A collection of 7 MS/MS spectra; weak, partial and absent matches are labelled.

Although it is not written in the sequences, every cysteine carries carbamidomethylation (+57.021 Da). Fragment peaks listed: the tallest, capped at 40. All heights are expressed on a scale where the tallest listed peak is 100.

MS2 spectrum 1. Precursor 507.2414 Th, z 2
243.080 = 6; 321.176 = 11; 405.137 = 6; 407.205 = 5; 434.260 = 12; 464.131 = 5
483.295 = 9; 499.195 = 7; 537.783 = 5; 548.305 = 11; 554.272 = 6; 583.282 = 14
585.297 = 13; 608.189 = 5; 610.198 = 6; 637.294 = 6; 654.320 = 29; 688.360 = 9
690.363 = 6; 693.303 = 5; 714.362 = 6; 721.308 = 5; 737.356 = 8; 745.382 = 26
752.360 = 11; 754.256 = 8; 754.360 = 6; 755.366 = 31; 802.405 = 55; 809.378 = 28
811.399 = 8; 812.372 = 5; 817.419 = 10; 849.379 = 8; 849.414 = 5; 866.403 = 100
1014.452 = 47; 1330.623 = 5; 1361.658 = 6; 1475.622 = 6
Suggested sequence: FGGGM(ox)NLSSK
Match probability: 99%
Other possibilities: n/a
Modifications: oxidation on M5 | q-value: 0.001
Peaks accounted for:
243.080 = 6 (?); 321.176 = 11 (y3); 405.137 = 6 (?); 407.205 = 5 (?); 434.260 = 12 (y4); 464.131 = 5 (?)
483.295 = 9 (?); 499.195 = 7 (?); 537.783 = 5 (?); 548.305 = 11 (y5); 554.272 = 6 (?); 583.282 = 14 (?)
585.297 = 13 (?); 608.189 = 5 (?); 610.198 = 6 (?); 637.294 = 6 (?); 654.320 = 29 (?); 688.360 = 9 (y7-CH4SO)
690.363 = 6 (?); 693.303 = 5 (b7); 714.362 = 6 (?); 721.308 = 5 (?); 737.356 = 8 (?); 745.382 = 26 (y8-CH4SO)
752.360 = 11 (y7); 754.256 = 8 (?); 754.360 = 6 (?); 755.366 = 31 (?); 802.405 = 55 (y9-CH4SO); 809.378 = 28 (y8)
811.399 = 8 (?); 812.372 = 5 (?); 817.419 = 10 (?); 849.379 = 8 (y9-NH3); 849.414 = 5 (?); 866.403 = 100 (y9)
1014.452 = 47 (?); 1330.623 = 5 (?); 1361.658 = 6 (?); 1475.622 = 6 (?)

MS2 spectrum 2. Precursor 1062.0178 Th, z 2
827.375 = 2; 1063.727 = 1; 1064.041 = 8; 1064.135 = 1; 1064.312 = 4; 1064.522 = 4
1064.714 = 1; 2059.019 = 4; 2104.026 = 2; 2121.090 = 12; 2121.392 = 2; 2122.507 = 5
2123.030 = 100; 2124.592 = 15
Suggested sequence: GLM(ox)IHSGDPVNYYVDTAVR
Match probability: 25%
Other possibilities: none of these, 75%
Peaks accounted for:
827.375 = 2 (b8); 1063.727 = 1 (?); 1064.041 = 8 (?); 1064.135 = 1 (?); 1064.312 = 4 (?); 1064.522 = 4 (?)
1064.714 = 1 (?); 2059.019 = 4 (?); 2104.026 = 2 (?); 2121.090 = 12 (?); 2121.392 = 2 (?); 2122.507 = 5 (?)
2123.030 = 100 (precursor); 2124.592 = 15 (?)

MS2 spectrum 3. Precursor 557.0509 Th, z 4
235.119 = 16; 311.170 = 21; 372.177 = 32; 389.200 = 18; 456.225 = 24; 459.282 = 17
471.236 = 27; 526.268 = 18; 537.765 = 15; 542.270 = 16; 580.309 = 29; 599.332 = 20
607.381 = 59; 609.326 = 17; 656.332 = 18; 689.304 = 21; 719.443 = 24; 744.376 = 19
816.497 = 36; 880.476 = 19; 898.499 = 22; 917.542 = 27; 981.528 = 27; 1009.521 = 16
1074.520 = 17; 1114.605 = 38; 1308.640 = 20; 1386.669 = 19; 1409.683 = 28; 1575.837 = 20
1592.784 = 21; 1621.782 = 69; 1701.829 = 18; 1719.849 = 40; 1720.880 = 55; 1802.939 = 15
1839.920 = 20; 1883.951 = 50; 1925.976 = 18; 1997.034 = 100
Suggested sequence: PHHVHLTWYHTPNVVFIK
Match probability: 90%
Other possibilities: n/a
Modifications: none | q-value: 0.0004
Peaks accounted for:
235.119 = 16 (b2); 311.170 = 21 (int PNV); 372.177 = 32 (b3); 389.200 = 18 (?); 456.225 = 24 (?); 459.282 = 17 (?)
471.236 = 27 (?); 526.268 = 18 (?); 537.765 = 15 (?); 542.270 = 16 (?); 580.309 = 29 (?); 599.332 = 20 (?)
607.381 = 59 (?); 609.326 = 17 (?); 656.332 = 18 (?); 689.304 = 21 (?); 719.443 = 24 (y6); 744.376 = 19 (?)
816.497 = 36 (y7); 880.476 = 19 (?); 898.499 = 22 (?); 917.542 = 27 (y8); 981.528 = 27 (?); 1009.521 = 16 (?)
1074.520 = 17 (?); 1114.605 = 38 (?); 1308.640 = 20 (b10); 1386.669 = 19 (?); 1409.683 = 28 (b11); 1575.837 = 20 (?)
1592.784 = 21 (?); 1621.782 = 69 (?); 1701.829 = 18 (b14-H2O); 1719.849 = 40 (b14); 1720.880 = 55 (?); 1802.939 = 15 (?)
1839.920 = 20 (?); 1883.951 = 50 (?); 1925.976 = 18 (?); 1997.034 = 100 (?)

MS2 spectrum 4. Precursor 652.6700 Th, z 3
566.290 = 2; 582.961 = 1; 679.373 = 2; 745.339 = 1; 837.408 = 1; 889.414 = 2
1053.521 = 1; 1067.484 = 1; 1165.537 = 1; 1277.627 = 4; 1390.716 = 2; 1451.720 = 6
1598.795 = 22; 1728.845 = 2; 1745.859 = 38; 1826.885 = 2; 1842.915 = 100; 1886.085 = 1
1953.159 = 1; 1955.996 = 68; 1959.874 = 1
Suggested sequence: LPFFERPDFQLFTGNK
Match probability: 90%
Other possibilities: n/a
Modifications: none | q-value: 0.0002
Peaks accounted for:
566.290 = 2 (y5); 582.961 = 1 (?); 679.373 = 2 (y6); 745.339 = 1 (?); 837.408 = 1 (?); 889.414 = 2 (?)
1053.521 = 1 (?); 1067.484 = 1 (?); 1165.537 = 1 (?); 1277.627 = 4 (b10); 1390.716 = 2 (b11); 1451.720 = 6 (y12)
1598.795 = 22 (y13); 1728.845 = 2 (y14-NH3); 1745.859 = 38 (y14); 1826.885 = 2 (?); 1842.915 = 100 (y15); 1886.085 = 1 (?)
1953.159 = 1 (?); 1955.996 = 68 (precursor); 1959.874 = 1 (?)

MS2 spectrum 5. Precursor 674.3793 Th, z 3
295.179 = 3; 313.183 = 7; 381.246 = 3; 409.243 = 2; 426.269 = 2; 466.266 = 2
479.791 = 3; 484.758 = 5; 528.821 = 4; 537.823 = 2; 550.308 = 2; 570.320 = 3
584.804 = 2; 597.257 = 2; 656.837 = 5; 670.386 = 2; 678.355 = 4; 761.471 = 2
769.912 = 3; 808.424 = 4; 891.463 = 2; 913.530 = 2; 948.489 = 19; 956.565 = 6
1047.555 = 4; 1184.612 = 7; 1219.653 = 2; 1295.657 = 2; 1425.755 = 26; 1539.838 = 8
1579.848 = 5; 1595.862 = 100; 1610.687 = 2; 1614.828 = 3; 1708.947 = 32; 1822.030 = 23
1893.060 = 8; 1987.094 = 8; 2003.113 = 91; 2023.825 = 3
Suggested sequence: QALLGILQHVGNVQDFLR
Match probability: 99%
Other possibilities: n/a
Modifications: none | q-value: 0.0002
Peaks accounted for:
295.179 = 3 (b3-H2O); 313.183 = 7 (b3); 381.246 = 3 (?); 409.243 = 2 (b4-NH3); 426.269 = 2 (b4); 466.266 = 2 (b5-NH3)
479.791 = 3 (?); 484.758 = 5 (?); 528.821 = 4 (?); 537.823 = 2 (?); 550.308 = 2 (?); 570.320 = 3 (y15³⁺)
584.804 = 2 (?); 597.257 = 2 (?); 656.837 = 5 (y11²⁺); 670.386 = 2 (?); 678.355 = 4 (y5); 761.471 = 2 (?)
769.912 = 3 (?); 808.424 = 4 (?); 891.463 = 2 (y7); 913.530 = 2 (?); 948.489 = 19 (y8); 956.565 = 6 (b9-H2O)
1047.555 = 4 (y9); 1184.612 = 7 (y10); 1219.653 = 2 (?); 1295.657 = 2 (y11-NH3); 1425.755 = 26 (y12); 1539.838 = 8 (?)
1579.848 = 5 (?); 1595.862 = 100 (y14); 1610.687 = 2 (?); 1614.828 = 3 (?); 1708.947 = 32 (y15); 1822.030 = 23 (y16)
1893.060 = 8 (y17); 1987.094 = 8 (?); 2003.113 = 91 (?); 2023.825 = 3 (?)

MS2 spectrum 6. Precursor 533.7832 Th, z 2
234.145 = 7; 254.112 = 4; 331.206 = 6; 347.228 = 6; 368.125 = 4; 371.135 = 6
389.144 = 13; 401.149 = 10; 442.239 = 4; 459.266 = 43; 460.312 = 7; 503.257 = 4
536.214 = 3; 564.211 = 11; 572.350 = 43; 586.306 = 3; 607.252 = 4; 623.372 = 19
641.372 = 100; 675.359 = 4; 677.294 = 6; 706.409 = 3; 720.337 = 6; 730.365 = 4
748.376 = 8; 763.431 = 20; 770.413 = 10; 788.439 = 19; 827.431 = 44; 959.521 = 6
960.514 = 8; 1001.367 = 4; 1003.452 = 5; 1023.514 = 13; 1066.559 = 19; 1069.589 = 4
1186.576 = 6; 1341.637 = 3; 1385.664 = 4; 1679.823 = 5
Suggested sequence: AS(-h2o)VGM(ox)YLISK
Match probability: 85%
Other possibilities: none of these, 15%
Modifications: dehydration on S2 and oxidation on M5 | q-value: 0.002
Peaks accounted for:
234.145 = 7 (y2); 254.112 = 4 (?); 331.206 = 6 (?); 347.228 = 6 (y3); 368.125 = 4 (int GM(ox)Y); 371.135 = 6 (?)
389.144 = 13 (?); 401.149 = 10 (?); 442.239 = 4 (?); 459.266 = 43 (?); 460.312 = 7 (y4); 503.257 = 4 (?)
536.214 = 3 (?); 564.211 = 11 (?); 572.350 = 43 (?); 586.306 = 3 (?); 607.252 = 4 (b6); 623.372 = 19 (y5)
641.372 = 100 (?); 675.359 = 4 (?); 677.294 = 6 (?); 706.409 = 3 (y6-CH4SO); 720.337 = 6 (b7); 730.365 = 4 (?)
748.376 = 8 (?); 763.431 = 20 (y7-CH4SO); 770.413 = 10 (y6); 788.439 = 19 (?); 827.431 = 44 (y7); 959.521 = 6 (?)
960.514 = 8 (?); 1001.367 = 4 (?); 1003.452 = 5 (?); 1023.514 = 13 (?); 1066.559 = 19 (precursor); 1069.589 = 4 (?)
1186.576 = 6 (?); 1341.637 = 3 (?); 1385.664 = 4 (?); 1679.823 = 5 (?)

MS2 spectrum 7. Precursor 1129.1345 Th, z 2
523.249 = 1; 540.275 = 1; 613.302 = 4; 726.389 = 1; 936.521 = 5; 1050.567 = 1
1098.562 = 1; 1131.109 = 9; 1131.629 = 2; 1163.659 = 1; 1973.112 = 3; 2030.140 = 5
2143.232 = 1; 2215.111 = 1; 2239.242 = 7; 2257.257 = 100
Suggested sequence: NLGPSASLQLLLNPLLHGGASGK
Match probability: 90%
Other possibilities: n/a
Modifications: none | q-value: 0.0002
Peaks accounted for:
523.249 = 1 (b6-NH3); 540.275 = 1 (b6); 613.302 = 4 (y7); 726.389 = 1 (y8); 936.521 = 5 (y10); 1050.567 = 1 (y11)
1098.562 = 1 (?); 1131.109 = 9 (?); 1131.629 = 2 (?); 1163.659 = 1 (y12); 1973.112 = 3 (y20); 2030.140 = 5 (y21)
2143.232 = 1 (y22); 2215.111 = 1 (?); 2239.242 = 7 (?); 2257.257 = 100 (precursor)

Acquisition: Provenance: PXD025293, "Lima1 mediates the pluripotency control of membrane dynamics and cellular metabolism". Taxonomy: Mus musculus. Digest: trypsin. Data were collected on timsTOF Pro. The software merged each recognised isotope cluster into one peak at charge 1.